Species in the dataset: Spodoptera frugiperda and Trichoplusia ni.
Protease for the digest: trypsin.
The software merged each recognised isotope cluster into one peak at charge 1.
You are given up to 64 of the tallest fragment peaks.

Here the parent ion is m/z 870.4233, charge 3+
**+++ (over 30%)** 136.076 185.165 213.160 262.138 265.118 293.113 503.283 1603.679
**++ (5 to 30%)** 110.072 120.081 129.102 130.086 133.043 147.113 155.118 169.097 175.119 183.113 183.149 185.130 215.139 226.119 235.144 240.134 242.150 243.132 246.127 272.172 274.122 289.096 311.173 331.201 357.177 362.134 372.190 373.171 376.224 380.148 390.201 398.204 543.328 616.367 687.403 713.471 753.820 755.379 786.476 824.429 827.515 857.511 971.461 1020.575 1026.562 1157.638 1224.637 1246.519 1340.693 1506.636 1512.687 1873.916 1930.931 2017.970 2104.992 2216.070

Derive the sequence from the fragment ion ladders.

The 3+ precursor ion, m/z 870.4233, has neutral mass 2608.248 Da.

In the y series, reading runs from the C-terminus and begins at water plus a proton (19.018):
y1 147.113: +128.095 = K
y2 262.138: +115.025 = D
y3 390.201: +128.063 = Q
y4 503.283: +113.082 = L/I
y5 616.367: +113.084 = L/I
y6 687.403: +71.036 = A
y7 786.476: +99.073 = V
y8 857.511: +71.035 = A
y9 1020.575: +163.064 = Y
y10 1157.638: +137.063 = H
y(n) 1873.916: +716.278 = unidentified residues
y(n) 1930.931: +57.015 = G
y(n) 2017.970: +87.039 = S
y(n) 2104.992: +87.022 = S
Delta (MH+ - last y): 504.26 = unidentified residues

b ladder from the N-terminus, baseline proton = 1.007:
b2 213.160: +212.153 = a gap, perhaps L/I + V
b3 376.224: +163.064 = Y

Across the two ladders, b 376.224 to the complement of y 2104.992: 129.05 = E

Together the steps give [212.153]YESSG[716.278]HYAVALLQDK, with each open stretch written as its mass. Leu and Ile weigh the same, so both are written L.

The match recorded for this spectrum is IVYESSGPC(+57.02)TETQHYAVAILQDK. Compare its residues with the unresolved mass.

The gap of 212.153 is IV, calculated 212.152.
The gap of 716.278 is PC(+57.02)TETQ, calculated 716.280.
Whole peptide: calculated 2608.248 Da, measured 2608.248.

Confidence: confident, 99%
Fragment assignments: [(185.165, "a2"), (136.076, "immonium Y"), (213.160, "b2"), (503.283, "y4"), (293.113, "int. YE"), (262.138, "y2"), (265.118, "int. YE-CO"), (1873.916, "y16"), (390.201, "y3"), (1930.931, "y17"), (687.403, "y6"), (2104.992, "y19"), (129.102, "y1-H2O"), (147.113, "y1"), (857.511, "y8"), (110.072, "immonium H"), (373.171, "y3-NH3"), (2017.970, "y18"), (1157.638, "y10"), (1020.575, "y9"), (616.367, "y5"), (372.190, "y3-H2O"), (133.043, "immonium C(cam)"), (130.086, "y1-NH3"), (376.224, "b3"), (357.177, "int. LQD"), (786.476, "y7"), (380.148, "int. YES"), (242.150, "int. LQ"), (185.130, "int. AI"), (362.134, "int. YES-H2O")]